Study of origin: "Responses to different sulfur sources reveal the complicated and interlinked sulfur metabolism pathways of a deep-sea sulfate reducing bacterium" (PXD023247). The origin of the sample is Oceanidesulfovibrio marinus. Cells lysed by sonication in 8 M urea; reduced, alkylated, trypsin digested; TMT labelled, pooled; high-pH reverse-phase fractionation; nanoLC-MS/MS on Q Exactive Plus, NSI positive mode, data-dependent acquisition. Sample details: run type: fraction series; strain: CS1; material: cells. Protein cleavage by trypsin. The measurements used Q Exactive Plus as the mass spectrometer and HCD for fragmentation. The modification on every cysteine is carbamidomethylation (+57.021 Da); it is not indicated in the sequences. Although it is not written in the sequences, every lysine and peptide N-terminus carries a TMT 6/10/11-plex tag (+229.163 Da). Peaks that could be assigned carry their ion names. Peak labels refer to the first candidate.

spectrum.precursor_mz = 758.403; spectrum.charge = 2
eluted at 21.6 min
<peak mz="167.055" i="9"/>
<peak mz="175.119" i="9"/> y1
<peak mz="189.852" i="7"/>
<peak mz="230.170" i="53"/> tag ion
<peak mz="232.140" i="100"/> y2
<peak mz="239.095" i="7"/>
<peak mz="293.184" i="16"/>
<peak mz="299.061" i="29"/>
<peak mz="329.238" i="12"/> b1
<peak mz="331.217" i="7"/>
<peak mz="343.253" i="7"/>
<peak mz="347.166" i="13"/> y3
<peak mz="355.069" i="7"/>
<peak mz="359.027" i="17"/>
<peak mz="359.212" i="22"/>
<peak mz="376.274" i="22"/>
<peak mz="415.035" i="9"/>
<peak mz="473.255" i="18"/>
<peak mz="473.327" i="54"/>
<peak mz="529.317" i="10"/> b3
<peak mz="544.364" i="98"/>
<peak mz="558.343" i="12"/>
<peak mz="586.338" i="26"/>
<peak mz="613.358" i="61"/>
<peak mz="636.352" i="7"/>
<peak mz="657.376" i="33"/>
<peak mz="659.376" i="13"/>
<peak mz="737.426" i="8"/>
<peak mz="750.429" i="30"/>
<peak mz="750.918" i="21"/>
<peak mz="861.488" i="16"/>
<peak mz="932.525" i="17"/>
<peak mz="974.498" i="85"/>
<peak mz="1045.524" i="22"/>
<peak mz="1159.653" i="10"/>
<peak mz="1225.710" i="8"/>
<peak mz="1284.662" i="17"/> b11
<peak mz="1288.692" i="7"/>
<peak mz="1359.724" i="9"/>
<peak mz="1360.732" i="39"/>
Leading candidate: VAEVNEAGGIDGR
Conf.: fairly confident
PTMs: only the fixed ones; Formula: C60[13C]4H107N18[15N]O23; Calculated monoisotopic mass: 1514.7892 Da; Backbone bonds with an ion: 5 of 12; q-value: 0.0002; Residues the ladder does not order: A2-E3, V4-I10